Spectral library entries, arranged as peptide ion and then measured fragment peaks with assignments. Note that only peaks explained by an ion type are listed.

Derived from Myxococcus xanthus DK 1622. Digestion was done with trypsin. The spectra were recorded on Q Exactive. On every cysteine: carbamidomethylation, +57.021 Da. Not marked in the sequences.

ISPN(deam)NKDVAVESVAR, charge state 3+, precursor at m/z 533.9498
561.299, int 100 <y5+>
173.129, int 73 <a2+>
432.256, int 69 <y4+>
201.123, int 55 <b2+>
731.404, int 53 <y7+>
660.367, int 53 <y6+>
700.362, int 49 <y13++>
945.500, int 40 <y9+>
175.119, int 37 <y1+>
830.471, int 30 <y8+>
651.836, int 22 <y12++>
594.322, int 20 <y11++>
246.156, int 17 <y2+>
143.118, int 15 <internal VA-CO>
455.228, int 14 <internal PN(deam)NK>
327.130, int 14 <internal PN(deam)N>
570.253, int 13 <internal PN(deam)NKD>
345.225, int 13 <y3+>
669.320, int 13 <internal PN(deam)NKDV>
171.113, int 12 <internal VA>
543.289, int 12 <y5-H2O+>
1073.595, int 10 <y10+>
213.087, int 9 <internal PN(deam)>
157.097, int 9 <internal SP-CO>
467.244, int 8 <y13+++>
358.171, int 8 <internal N(deam)NK>
1302.663, int 7 <y12+>
167.081, int 7 <internal SP-H2O>
691.843, int 6 <y13-NH3++>
743.876, int 6 <y14++>
473.201, int 6 <internal N(deam)NKD>
643.318, int 6 <y12-NH3++>
691.356, int 5 <y13-H2O++>
537.301, int 5 <y10++>
1187.639, int 5 <y11+>
187.108, int 5 <internal SV>
185.092, int 5 <internal SP>
158.093, int 5 <y1-NH3+>
298.140, int 4 <internal VES-H2O>
229.118, int 4 <internal VE>
229.130, int 4 <y2-NH3+>
243.146, int 4 <internal NK>
169.098, int 4 <internal SV-H2O>
316.151, int 3 <internal VES>
Confidence: firm, 99%

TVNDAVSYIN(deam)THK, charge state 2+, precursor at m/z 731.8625
173.129, int 100 <a2+>
863.425, int 51 <y7+>
201.124, int 37 <b2+>
500.247, int 34 <y4+>
301.114, int 33 <internal NDA>
962.494, int 25 <y8+>
230.077, int 23 <internal ND>
1262.603, int 21 <y11+>
385.219, int 20 <y3+>
284.172, int 16 <y2+>
1033.531, int 14 <y9+>
613.329, int 12 <y5+>
776.392, int 12 <y6+>
483.220, int 12 <b5-H2O+>
110.072, int 11 <Imm-H>
129.102, int 9 <y1-H2O+>
1148.554, int 9 <y10+>
430.193, int 8 <b4+>
239.114, int 7 <internal TH>
266.162, int 7 <y2-H2O+>
315.166, int 7 <b3+>
400.183, int 6 <internal VNDA>
136.076, int 5 <Imm-Y>
147.113, int 5 <y1+>
412.183, int 5 <b4-H2O+>
286.139, int 5 <internal DAV>
482.235, int 4 <y4-H2O+>
944.477, int 4 <y8-H2O+>
214.119, int 3 <internal VN>
187.072, int 3 <internal DA>
631.798, int 3 <y11++>
202.082, int 3 <internal ND-CO>
217.082, int 3 <internal N(deam)T>
1244.597, int 3 <y11-H2O+>
329.146, int 3 <internal VND>
367.208, int 3 <y3-H2O+>
189.087, int 3 <internal N(deam)T-CO>
354.141, int 2 <internal N(deam)TH>
582.291, int 2 <b6-H2O+>
723.357, int 2 <precursor-H2O++ M+1>
1015.518, int 2 <y9-H2O+>
1130.550, int 1 <y10-H2O+>
722.852, int 1 <precursor-H2O++>
183.112, int 1 <b2-H2O+>
130.086, int 1 <y1-NH3+>
297.155, int 1 <b3-H2O+>
473.236, int 1 <y8-NH3++>
Confidence: firm, 99%